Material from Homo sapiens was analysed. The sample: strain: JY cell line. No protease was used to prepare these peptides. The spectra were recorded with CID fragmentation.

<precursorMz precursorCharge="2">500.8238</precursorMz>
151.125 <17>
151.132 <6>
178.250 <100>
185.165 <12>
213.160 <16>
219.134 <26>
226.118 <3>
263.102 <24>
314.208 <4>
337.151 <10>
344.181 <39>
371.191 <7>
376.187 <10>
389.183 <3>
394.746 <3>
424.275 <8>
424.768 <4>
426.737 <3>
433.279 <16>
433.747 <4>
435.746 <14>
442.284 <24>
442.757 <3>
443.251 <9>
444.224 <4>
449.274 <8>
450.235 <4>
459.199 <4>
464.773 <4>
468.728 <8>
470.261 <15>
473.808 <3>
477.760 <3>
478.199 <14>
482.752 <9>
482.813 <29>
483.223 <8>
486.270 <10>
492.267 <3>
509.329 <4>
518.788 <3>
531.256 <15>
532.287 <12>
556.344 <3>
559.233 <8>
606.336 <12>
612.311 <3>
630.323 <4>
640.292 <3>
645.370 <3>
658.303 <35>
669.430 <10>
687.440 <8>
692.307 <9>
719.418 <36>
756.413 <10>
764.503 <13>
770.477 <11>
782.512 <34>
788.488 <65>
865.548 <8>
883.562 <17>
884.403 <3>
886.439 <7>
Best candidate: VLTNKLLTV
Match confidence: secure
Elemental formula: C46H85N11O13 | Theoretical neutral mass: 999.6328 Da | Intensity explained: 33% | Backbone bonds with an ion: 6 of 8 | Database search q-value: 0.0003 | From protein: Phosphatidylinositol N-acetylglucosaminyltransferase subunit A (PIGA, P37287) | Species: Homo sapiens | Order taken from the database: V1-L2, N4-K5
Identified fragments: 185.165 is a2; 213.160 is b2; 219.134 is y2; 314.208 is b3; 394.746 is y7(2+); 433.279 is b8-18(2+); 442.284 is b8(2+); 556.344 is b5; 669.430 is b6; 687.440 is y6; 764.503 is b7-18; 770.477 is y7-18; 782.512 is b7; 788.488 is y7; 865.548 is b8-18; 883.562 is b8